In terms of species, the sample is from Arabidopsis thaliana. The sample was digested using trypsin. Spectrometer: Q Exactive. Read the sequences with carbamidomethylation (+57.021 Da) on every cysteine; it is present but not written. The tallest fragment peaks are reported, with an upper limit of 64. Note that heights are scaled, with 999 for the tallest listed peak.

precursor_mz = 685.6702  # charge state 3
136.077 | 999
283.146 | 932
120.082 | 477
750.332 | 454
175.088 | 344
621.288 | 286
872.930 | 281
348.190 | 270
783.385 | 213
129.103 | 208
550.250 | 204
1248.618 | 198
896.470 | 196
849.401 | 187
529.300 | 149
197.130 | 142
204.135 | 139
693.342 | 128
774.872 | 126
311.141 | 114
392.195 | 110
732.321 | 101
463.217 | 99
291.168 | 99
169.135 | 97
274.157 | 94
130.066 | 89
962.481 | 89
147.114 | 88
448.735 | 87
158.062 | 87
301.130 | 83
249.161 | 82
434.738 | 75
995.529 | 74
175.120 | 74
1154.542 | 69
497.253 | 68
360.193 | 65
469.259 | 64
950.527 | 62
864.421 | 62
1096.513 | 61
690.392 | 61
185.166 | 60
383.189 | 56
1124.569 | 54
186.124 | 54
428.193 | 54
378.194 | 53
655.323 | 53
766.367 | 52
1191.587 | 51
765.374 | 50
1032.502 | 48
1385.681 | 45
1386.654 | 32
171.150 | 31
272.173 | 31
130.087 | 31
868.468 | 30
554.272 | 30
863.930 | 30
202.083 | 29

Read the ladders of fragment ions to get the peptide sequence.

Precursor at m/z 685.6702 and 3+, hence neutral mass 2053.989 Da.

Take water plus a proton (19.018) as the start and read the y series from the C-terminus:
y1 147.114: +128.096 = K
y2 204.135: +57.021 = G
y3 291.168: +87.033 = S
y4 348.190: +57.022 = G
y5 463.217: +115.027 = D
y6 550.250: +87.033 = S
y7 621.288: +71.038 = A
y8 750.332: +129.044 = E
y9 849.401: +99.069 = V
y10 962.481: +113.080 = L/I
y12 1191.587: +229.106 = a gap consistent with Q + T
y13 1248.618: +57.031 = G
y14 1385.681: +137.063 = H
MH+ minus the last y ion: 669.32 = an unresolved gap

From these steps alone: [669.32 Da]HG[229.106 Da]LVEASDGSGK. L stands for leucine or isoleucine, which have the same mass.

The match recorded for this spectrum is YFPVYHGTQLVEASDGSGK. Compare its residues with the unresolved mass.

669.32 Da is YFPVY, whose residues add up to 669.316.
229.106 Da is TQ, whose residues add up to 229.106.
Calculated mass 2053.975 Da; observed 2053.989 Da.

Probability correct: 0.99
Ions assigned:
120.082: imm. F
129.103: y1-H2O
130.087: y1-NH3
136.077: imm. Y
147.114: y1
169.135: int(PV-CO)
186.124: y2-H2O
197.130: int(PV)
202.083: int(GSG)
204.135: y2
283.146: a2
291.168: y3
301.130: int(YH)
311.141: b2
348.190: y4
360.193: int(PVY)
463.217: y5
497.253: int(PVYH)
550.250: y6
554.272: int(PVYHG)
621.288: y7
655.323: int(PVYHGT)
693.342: y14 2+
732.321: y8-H2O
750.332: y8
766.367: y15-NH3 2+
774.872: y15 2+
849.401: y9
863.930: y17-H2O 2+
872.930: y17 2+
962.481: y10
1191.587: y12
1248.618: y13
1385.681: y14